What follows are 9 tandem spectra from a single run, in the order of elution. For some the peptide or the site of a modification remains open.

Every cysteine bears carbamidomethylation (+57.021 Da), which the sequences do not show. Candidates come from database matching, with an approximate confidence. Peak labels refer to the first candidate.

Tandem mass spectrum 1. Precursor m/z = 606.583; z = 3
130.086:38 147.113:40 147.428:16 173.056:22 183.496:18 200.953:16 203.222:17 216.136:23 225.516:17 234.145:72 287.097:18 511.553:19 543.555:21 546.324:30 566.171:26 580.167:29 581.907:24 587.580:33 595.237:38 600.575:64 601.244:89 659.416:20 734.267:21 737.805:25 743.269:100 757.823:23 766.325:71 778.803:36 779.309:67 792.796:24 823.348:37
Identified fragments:
147.11  y1
234.15  y2
546.32  y6
659.42  y7
737.81  y14^2
766.33  y15^2
823.35  y16^2
173.06  b2
287.10  b3
130.09  y1-17
216.14  y2-18
757.82  y15-17^2
600.58  precursor-18^3
Putative peptide: GDNGDTACSNEIGVGVSK, carrying a calcium ion in place of two protons (+37.947 Da) at an undetermined site - 0.40

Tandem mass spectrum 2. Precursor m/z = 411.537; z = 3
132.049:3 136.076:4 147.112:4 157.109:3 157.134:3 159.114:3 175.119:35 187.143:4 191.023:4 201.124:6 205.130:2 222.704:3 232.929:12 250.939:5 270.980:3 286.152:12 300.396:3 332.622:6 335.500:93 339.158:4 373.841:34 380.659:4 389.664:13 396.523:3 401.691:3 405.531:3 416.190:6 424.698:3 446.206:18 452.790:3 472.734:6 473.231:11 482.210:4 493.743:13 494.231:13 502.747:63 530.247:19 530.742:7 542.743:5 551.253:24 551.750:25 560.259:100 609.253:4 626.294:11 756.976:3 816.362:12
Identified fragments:
175.12  y1
389.66  y6^2
446.21  y7^2
502.75  y8^2
335.50  y8^3
560.26  y9^2
373.84  y9^3
157.11  y1-18
332.62  y5-17^2
380.66  y6-18^2
493.74  y8-18^2
494.23  y8-17^2
551.25  y9-18^2
551.75  y9-17^2
201.12  a2
405.53  precursor-18^3
Putative peptide: IDIIPNPQER with a calcium ion in place of two protons (+37.947 Da) (unlocalised) - 0.85

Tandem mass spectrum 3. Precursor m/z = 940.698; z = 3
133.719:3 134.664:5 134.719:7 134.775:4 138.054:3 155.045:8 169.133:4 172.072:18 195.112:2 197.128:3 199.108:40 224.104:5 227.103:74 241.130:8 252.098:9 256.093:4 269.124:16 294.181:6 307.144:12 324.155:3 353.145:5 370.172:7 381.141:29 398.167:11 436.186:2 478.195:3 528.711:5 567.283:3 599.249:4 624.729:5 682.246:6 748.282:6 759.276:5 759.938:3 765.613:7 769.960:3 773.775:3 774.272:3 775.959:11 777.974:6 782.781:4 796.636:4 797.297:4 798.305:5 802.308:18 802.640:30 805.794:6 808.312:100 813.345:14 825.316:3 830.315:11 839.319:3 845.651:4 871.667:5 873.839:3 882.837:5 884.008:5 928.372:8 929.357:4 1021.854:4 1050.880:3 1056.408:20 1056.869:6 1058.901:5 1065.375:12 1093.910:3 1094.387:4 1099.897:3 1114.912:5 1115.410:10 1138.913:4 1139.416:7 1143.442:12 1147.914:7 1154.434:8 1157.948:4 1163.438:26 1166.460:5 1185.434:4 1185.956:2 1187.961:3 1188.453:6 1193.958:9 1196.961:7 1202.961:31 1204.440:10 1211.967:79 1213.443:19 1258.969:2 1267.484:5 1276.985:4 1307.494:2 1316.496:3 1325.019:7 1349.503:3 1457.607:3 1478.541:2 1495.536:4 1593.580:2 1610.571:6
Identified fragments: -
Putative peptide: none found

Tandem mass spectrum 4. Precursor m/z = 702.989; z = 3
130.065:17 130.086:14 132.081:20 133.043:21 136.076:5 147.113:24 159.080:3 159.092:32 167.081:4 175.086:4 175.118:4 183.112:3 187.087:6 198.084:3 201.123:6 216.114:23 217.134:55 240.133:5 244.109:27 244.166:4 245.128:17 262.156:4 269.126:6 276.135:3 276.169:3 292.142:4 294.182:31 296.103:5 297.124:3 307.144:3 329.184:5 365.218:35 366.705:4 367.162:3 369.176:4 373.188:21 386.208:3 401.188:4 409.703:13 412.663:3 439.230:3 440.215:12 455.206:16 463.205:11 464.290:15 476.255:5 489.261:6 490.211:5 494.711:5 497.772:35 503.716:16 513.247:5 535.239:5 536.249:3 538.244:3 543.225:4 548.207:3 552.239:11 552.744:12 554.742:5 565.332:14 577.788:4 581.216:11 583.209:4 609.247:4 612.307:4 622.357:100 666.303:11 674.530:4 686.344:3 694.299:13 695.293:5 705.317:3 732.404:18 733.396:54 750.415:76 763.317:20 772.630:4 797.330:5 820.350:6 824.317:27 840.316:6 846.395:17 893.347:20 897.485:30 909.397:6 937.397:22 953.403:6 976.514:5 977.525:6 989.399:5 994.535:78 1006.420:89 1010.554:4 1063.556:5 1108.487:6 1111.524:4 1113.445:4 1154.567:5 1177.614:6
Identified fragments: -
Putative peptide: no peptide assigned

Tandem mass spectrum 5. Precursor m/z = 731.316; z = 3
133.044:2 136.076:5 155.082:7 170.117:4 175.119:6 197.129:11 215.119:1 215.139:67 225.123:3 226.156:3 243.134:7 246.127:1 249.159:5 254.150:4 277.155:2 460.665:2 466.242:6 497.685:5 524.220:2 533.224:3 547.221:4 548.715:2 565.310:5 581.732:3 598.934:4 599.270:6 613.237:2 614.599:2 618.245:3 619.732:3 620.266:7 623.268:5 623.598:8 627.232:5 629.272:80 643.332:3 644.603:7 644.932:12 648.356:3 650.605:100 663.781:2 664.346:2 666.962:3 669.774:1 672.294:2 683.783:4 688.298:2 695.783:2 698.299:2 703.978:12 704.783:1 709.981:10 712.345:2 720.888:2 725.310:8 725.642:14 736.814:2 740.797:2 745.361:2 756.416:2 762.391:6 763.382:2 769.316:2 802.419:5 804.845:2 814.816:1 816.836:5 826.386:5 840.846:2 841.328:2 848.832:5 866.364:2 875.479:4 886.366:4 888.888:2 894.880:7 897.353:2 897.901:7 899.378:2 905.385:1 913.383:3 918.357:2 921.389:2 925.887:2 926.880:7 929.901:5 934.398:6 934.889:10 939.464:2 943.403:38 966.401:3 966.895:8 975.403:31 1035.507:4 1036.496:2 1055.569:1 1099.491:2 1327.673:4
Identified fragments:
175.12  y1
466.24  y4
565.31  y5
712.35  y6
826.39  y7
939.46  y8
1099.49  y9
848.83  y14^2
926.88  y16^2
975.40  y17^2
650.61  y17^3
688.30  y18^3
243.13  b2
762.39  y7-64
1035.51  y9-64
816.84  y14-64^2
894.88  y16-64^2
918.36  y16-17^2
943.40  y17-64^2
966.40  y17-18^2
966.90  y17-17^2
225.12  b2-18
215.14  a2
709.98  precursor-64^3
725.31  precursor-18^3
725.64  precursor-17^3
254.15  internal PGV
133.04  imm. C(cam)
Putative peptide: EIPGVCENGVCINM[Oxidation]VGSFR with a potassium ion in place of a proton (+37.956 Da); the site is not settled - 0.90
Protein: Fibrillin-1 (FBN1, P35555)

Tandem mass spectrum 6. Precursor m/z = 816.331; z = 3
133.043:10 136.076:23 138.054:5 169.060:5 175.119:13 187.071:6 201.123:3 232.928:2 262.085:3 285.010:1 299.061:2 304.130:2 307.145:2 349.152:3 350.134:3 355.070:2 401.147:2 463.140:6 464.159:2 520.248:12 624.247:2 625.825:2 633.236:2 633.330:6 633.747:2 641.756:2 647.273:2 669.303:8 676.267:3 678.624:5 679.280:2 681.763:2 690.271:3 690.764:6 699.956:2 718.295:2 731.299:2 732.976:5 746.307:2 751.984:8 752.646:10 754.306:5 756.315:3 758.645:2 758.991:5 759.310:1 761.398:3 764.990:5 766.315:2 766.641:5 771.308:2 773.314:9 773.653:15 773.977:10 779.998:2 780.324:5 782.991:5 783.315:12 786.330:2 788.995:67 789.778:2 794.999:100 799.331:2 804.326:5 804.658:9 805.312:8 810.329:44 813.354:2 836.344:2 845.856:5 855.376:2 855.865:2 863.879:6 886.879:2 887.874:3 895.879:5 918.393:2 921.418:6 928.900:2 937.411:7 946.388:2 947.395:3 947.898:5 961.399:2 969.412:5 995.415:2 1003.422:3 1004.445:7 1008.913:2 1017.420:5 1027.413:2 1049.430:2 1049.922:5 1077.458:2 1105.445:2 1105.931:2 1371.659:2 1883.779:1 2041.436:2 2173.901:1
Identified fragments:
175.12  y1
520.25  y5
633.33  y6
761.40  y7
921.42  y8
895.88  y15^2
969.41  y16^2
1049.43  y17^2
699.96  y17^3
754.31  y18^3
773.31  y19^3
187.07  b2
350.13  b3
647.27  y11-17^2
836.34  y14-18^2
863.88  y15-64^2
886.88  y15-18^2
937.41  y16-64^2
169.06  b2-18
795.00  precursor-64^3
810.33  precursor-18^3
133.04  imm. C(cam)
136.08  imm. Y
773.65  y19^3 13C
Putative peptide: EGYCFTEVLQNM[Oxidation]CQIGSSNR and a calcium ion in place of two protons (+37.947 Da), position not fixed by the fragments - 0.40

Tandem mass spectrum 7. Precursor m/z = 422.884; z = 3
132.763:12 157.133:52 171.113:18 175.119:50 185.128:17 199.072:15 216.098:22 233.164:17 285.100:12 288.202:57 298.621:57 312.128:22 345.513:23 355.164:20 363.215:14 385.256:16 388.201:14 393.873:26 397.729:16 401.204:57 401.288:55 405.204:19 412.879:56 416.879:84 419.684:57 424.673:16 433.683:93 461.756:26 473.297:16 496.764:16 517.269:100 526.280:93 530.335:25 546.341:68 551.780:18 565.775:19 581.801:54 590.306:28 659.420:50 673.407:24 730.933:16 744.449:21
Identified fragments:
175.12  y1
288.20  y2
401.29  y3
397.73  y6^2
461.76  y7^2
526.28  y8^2
590.31  y9^2
393.87  y9^3
216.10  b2
517.27  y8-18^2
581.80  y9-17^2
199.07  b2-17
416.88  precursor-18^3
Putative peptide: SQEQILEILR with a calcium ion in place of two protons (+37.947 Da) (unlocalised) - 0.90
Protein: Nucleoprotein TPR (TPR, P12270)

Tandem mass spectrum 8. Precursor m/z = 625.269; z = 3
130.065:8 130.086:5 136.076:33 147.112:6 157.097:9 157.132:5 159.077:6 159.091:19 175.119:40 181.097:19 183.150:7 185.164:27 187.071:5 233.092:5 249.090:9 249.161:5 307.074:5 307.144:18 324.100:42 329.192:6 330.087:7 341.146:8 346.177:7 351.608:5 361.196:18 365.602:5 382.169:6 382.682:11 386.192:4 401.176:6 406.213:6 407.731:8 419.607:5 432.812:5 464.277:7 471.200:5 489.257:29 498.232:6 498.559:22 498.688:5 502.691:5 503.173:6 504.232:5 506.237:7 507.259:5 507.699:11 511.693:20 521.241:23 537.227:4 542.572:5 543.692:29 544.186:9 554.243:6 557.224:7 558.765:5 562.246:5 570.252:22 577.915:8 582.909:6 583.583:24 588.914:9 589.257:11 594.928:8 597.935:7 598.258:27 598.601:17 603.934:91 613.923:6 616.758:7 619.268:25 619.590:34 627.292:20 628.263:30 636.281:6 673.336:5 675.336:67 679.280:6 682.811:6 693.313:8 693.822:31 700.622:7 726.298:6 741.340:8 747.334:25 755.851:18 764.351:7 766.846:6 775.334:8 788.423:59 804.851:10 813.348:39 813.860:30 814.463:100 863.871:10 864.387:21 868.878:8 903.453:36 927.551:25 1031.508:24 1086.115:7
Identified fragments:
175.12  y1
361.20  y2
489.26  y3
675.34  y4
788.42  y5
903.45  y6
1031.51  y7
755.85  y11^2
504.23  y11^3
813.35  y12^2
542.57  y12^3
863.87  y13^2
249.09  b2
507.26  y7-18^2
682.81  y10-18^2
747.33  y11-17^2
804.85  y12-17^2
603.93  precursor-64^3
619.27  precursor-18^3
619.59  precursor-17^3
159.09  imm. W
Putative peptide: M[Oxidation]TDQEAIQDLWQWR with a calcium ion in place of two protons (+37.947 Da); the site is not settled - 0.90
Protein: Nucleophosmin (NPM1, P06748)

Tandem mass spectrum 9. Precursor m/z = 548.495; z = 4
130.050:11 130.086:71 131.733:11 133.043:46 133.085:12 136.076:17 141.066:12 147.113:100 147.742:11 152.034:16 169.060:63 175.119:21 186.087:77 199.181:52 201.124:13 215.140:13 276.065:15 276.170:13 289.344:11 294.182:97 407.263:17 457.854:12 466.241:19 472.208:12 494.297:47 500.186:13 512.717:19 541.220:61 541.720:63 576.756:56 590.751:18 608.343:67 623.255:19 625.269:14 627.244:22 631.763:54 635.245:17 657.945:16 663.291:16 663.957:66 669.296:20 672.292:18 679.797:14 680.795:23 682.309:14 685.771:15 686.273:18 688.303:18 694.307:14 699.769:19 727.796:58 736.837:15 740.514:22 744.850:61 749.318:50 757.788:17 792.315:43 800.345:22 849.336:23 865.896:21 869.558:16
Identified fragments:
147.11  y1
294.18  y2
407.26  y3
494.30  y4
608.34  y5
631.76  y10^2
688.30  y11^2
744.85  y12^2
865.90  y14^2
186.09  b2
130.09  y1-17
276.17  y2-18
623.26  y10-17^2
679.80  y11-17^2
169.06  b2-17
133.04  imm. C(cam)
Putative peptide: GQCDLELINVCNENSLFK and a potassium ion in place of a proton (+37.956 Da), position not fixed by the fragments - 0.90
Protein: Clathrin heavy chain 1 (CLTC, Q00610)

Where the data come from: In terms of species, the sample is from Homo sapiens. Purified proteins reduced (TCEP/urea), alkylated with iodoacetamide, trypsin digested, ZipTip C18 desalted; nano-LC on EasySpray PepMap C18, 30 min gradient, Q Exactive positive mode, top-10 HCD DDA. Recorded for this sample: strain: HEK293T; material: recombinant protein purified from conditioned medium; genotype: wild type; protein: FBN1 C-terminal fragment. Protein digestion was performed with trypsin. MS2 spectra: HCD, acquired on Q Exactive.